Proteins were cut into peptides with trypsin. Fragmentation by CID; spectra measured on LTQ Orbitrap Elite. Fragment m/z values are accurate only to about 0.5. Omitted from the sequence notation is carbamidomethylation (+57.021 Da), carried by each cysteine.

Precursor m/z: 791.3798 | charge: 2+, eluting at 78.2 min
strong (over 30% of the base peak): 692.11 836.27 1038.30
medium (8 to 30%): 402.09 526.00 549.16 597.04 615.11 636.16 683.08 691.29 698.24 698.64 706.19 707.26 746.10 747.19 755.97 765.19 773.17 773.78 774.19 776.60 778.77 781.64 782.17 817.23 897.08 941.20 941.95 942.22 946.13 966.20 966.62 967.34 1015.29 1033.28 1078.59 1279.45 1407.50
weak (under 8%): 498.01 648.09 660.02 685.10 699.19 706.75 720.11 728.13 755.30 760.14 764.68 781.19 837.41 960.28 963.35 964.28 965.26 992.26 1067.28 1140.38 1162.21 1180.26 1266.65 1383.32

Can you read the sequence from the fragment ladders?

A precursor at m/z 791.3798 with charge 2+ means a neutral mass of 1580.745 Da.

The y ions, taken from the C-terminus, build up from water plus a proton (19.018):
y? 402.09: +383.07 = a stretch that the mass alone does not identify
y? 549.16: +147.07 = F
y? 636.16: +87.00 = S
y? 765.19: +129.03 = E
y? 836.27: +71.08 = A
y? 967.34: +131.07 = M
y? 1038.30: +70.96 = A
Gap between the last y ion and the whole peptide (MH+): 543.45 = a stretch that the mass alone does not identify

b series, N-terminal end first, starting from the mass of a proton (1.007):
b? 615.11: +614.10 = a stretch that the mass alone does not identify
b? 746.10: +130.99 = M
b? 817.23: +71.13 = A
b? 946.13: +128.90 = E
b? 1033.28: +87.15 = S
b? 1180.26: +146.98 = F
b? 1279.45: +99.19 = V
b? 1407.50: +128.05 = K/Q
The whole peptide (MH+ - H2O) lies 156.24 above the last b ion, matching R

Putting the steps together: [543.45]AMAESFV(K/Q)R. This is not a full sequence.

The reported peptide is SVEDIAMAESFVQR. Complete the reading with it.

543.45 Da is SVEDI, whose residues add up to 543.254.
Total: 1580.750 Da calculated, 1580.745 Da from the precursor.

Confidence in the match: 99%
Ions assigned: 836.27: y7, 1038.30: y9, 765.19: y6, 636.16: y5, 967.34: y8, 946.13: b9, 698.24: y12^2+, 549.16: y4, 746.10: b7, 1033.28: b10, 615.11: b6, 597.04: b6-H2O, 782.17: precursor-H2O^2+, 402.09: y3, 1279.45: b12, 1015.29: b10-H2O, 817.23: b8, 1407.50: b13, 526.00: b5-H2O, 1180.26: b11, 1162.21: b11-H2O, 837.41: y7 M+1, 728.13: b7-H2O